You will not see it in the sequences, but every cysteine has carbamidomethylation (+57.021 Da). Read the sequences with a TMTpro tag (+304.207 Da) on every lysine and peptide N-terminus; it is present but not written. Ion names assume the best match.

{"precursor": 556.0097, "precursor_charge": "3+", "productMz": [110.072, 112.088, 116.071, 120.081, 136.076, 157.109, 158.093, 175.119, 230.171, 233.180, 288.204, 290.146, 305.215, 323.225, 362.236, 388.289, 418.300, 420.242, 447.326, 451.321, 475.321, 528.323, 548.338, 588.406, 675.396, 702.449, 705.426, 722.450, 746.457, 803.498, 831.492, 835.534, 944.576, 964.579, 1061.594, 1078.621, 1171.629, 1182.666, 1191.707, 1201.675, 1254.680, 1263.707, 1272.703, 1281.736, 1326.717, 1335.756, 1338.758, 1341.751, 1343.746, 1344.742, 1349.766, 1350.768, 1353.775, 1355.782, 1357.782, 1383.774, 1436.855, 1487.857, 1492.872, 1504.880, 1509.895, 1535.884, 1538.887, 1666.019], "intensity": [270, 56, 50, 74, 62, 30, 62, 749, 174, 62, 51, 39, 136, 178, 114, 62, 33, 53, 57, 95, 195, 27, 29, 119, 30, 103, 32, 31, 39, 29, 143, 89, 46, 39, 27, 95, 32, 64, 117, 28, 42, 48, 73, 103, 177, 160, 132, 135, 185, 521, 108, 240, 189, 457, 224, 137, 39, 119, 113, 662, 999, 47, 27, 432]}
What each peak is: imm(R-NH3) 112.09; y1-H2O 157.11; y1-NH3 158.09; y1 175.12; y2 290.15; whole tag 305.22; b1 362.24; a2 447.33; b2 475.32; b3 588.41; b4 702.45; y3-NH3 705.43; y3 722.45; b8^2 746.46; a5 803.50; b5 831.49; y4 835.53; b6 944.58; y5 964.58; y6-NH3 1061.59; y6 1078.62; y7 1191.71; prec 1666.02
Leading candidate: GILNEIKDR - secure
Calculated mass: 1665.0070 Da; Mass error: +0.1 ppm; Bonds covered: 8 of 8; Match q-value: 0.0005; Protein match: Complement component C8 beta chain (C8B, P07358); Protein positions: 405-413; Taxon: Homo sapiens; Observed mass: 1665.007 Da; Residues whose order the peaks leave open: none

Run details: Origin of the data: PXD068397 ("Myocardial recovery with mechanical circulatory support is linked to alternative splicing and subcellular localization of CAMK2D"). Sample from Homo sapiens. Proteolytic enzyme: trypsin. What were the spectra measured on? Q Exactive HF-X. Multiply charged fragments may be listed at their singly charged m/z, since the data were charge-deconvoluted.